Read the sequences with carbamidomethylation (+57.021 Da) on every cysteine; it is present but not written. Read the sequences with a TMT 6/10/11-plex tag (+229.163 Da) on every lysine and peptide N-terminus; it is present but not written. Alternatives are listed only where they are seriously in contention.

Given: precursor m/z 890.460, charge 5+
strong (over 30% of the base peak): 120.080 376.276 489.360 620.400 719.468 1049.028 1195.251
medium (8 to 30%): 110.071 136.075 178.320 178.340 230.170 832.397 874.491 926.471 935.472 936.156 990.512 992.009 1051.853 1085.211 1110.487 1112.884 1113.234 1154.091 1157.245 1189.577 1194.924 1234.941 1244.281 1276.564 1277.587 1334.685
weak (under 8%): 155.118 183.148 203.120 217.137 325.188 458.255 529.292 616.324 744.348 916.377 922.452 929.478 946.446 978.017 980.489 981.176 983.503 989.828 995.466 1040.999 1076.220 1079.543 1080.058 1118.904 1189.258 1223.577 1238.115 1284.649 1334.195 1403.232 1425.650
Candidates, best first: {"NNASTDYDLSDKSINPLGGFVHYGEVTNDFVMLK": "99%"}
Modified residues: only the fixed ones
Formula: C190[13C]12H310N45[15N]3O62S
Matched intensity: 63%
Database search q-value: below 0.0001
From protein: Large ribosomal subunit protein uL3 (RPL3, P39023)
Species: Homo sapiens
Observed mass: 4447.264 Da
Fragment ions: y3 620.400, y1 376.276, y2 489.360, immonium F 120.080, b15^2+ 1049.028, y4 719.468, b13^2+ 935.472, b6 832.397, b8 1110.487, b29^3+ 1194.924, intact tag 230.170, b25^3+ 1051.853, b14^2+ 992.009, immonium Y 136.075, b17^2+ 1154.091, b13-18^2+ 926.471, immonium H 110.071, b4 616.324, b20^2+ 1284.649, b9 1223.577, b11 1425.650, b23^3+ 989.828, b7 995.466, b21^2+ 1334.195, b14-17^2+ 983.503, b3 529.292, int INP 325.188, b2 458.255

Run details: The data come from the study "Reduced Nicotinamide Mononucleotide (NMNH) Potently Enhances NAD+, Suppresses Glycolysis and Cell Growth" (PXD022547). Taxon: Homo sapiens. Peptides were produced with trypsin as the protease. The instrument in this experiment was Orbitrap Fusion Lumos; ions were fragmented by HCD.